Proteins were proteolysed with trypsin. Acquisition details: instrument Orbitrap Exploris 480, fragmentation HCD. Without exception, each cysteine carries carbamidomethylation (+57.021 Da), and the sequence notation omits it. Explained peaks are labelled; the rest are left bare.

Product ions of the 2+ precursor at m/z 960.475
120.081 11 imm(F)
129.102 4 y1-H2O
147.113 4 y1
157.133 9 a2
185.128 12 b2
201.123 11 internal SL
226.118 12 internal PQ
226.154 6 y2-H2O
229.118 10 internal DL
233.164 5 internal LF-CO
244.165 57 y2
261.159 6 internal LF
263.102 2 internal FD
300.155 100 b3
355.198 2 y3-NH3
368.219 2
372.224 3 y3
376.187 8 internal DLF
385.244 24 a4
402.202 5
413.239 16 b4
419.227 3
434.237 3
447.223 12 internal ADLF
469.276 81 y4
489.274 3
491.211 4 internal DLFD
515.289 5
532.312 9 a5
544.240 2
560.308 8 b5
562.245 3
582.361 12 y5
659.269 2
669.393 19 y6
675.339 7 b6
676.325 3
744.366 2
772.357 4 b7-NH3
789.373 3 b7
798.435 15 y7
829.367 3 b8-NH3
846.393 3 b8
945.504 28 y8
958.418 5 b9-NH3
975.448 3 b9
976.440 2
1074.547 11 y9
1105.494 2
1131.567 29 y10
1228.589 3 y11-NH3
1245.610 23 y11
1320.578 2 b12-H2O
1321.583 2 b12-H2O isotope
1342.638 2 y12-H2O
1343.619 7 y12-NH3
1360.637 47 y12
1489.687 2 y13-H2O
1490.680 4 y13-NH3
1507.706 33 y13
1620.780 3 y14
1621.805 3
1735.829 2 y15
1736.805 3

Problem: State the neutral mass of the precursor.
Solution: 1918.935 Da, the result of (m/z minus 1.00728) times 2.

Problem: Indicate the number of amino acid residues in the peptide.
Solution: 17 residues in total.

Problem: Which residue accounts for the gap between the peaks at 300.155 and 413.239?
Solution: The observed gap, 113.084, agrees with the residue mass of leucine or isoleucine (L/I), 113.084.

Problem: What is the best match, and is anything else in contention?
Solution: LADLFDNGEFESLPQPK (secure)

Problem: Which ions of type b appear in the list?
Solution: b2, b3, b4, b5, b6, b7, b8 and b9.